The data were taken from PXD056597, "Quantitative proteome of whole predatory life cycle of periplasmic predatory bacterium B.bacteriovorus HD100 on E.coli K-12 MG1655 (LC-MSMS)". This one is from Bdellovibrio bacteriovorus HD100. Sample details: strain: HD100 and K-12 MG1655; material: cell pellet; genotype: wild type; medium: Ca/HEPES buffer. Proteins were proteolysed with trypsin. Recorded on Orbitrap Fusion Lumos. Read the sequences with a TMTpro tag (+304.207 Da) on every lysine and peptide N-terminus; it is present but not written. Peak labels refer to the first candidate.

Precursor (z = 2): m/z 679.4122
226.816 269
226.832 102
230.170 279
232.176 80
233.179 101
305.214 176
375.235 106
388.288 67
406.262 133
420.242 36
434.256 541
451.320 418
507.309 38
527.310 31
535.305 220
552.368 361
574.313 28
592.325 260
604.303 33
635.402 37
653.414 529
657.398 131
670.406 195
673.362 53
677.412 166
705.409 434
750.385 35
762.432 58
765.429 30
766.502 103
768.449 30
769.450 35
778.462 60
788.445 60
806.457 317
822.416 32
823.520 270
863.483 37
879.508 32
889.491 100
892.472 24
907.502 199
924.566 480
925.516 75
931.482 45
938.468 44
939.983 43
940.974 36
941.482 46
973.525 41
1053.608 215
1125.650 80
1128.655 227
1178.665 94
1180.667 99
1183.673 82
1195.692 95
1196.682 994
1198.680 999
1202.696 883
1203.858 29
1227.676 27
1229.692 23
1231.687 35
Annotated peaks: y1+ (451.320); y2+ (552.368); y3+ (653.414); y4+ (766.502); y5+ (823.520); y6+ (924.566); b1+ (434.256); b2+ (535.305); b3+ (592.325); b4+ (705.409); b5+ (806.457); b6+ (907.502); y3-H2O+ (635.402); b3-H2O+ (574.313); b5-H2O+ (788.445); b6-H2O+ (889.491); a1+ (406.262); a2+ (507.309); a4+ (677.412); a5+ (778.462); a6+ (879.508); precursor-H2O++ (670.406); cleaved tag (305.214)
First choice: ETGLTTK
Reliability: 0.99
Modifications: only the fixed ones; Elemental formula: C47[13C]14H106N10[15N]4O19; Precursor mass error: -0.8 ppm; Share of listed intensity explained: 47%; Backbone bonds with an ion: 6 of 6; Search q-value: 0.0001; Source protein: Uncharacterized protein (Bd2058, Q6MLF3); Species: Bdellovibrio bacteriovorus; Precursor neutral mass: 1356.810 Da